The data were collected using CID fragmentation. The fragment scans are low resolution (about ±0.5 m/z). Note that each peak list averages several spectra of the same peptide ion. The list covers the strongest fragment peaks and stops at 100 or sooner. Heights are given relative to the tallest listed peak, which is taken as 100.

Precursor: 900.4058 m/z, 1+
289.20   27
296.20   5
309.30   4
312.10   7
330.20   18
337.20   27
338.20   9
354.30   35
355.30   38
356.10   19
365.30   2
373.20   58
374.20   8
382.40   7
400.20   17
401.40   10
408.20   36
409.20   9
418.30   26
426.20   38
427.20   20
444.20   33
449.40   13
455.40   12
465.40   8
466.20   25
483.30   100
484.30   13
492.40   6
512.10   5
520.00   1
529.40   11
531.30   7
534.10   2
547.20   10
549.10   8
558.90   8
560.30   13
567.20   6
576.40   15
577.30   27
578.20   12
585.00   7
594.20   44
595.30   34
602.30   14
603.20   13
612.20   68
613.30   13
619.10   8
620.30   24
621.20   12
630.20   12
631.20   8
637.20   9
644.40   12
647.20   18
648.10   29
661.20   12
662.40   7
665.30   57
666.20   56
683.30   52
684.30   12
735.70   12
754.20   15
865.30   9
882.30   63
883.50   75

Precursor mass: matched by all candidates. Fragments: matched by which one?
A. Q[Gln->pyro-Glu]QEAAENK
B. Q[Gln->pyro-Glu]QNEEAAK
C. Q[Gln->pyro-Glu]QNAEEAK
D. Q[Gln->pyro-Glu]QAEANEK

Choice B (Q[Gln->pyro-Glu]QNEEAAK). b and y ions with a match: 2 for A, 9 for B, 5 for C and 2 for D.

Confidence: 99%
Interpreted peaks: 289.20 y3; 354.30 b3; 400.20 y4-H2O; 418.30 y4; 483.30 b4; 484.30 b4 isotope; 529.40 y5-H2O; 547.20 y5; 594.20 b5-H2O; 612.20 b5; 613.30 b5 isotope; 665.30 b6-H2O; 683.30 b6; 684.30 b6 isotope; 754.20 b7; 882.30 precursor-H2O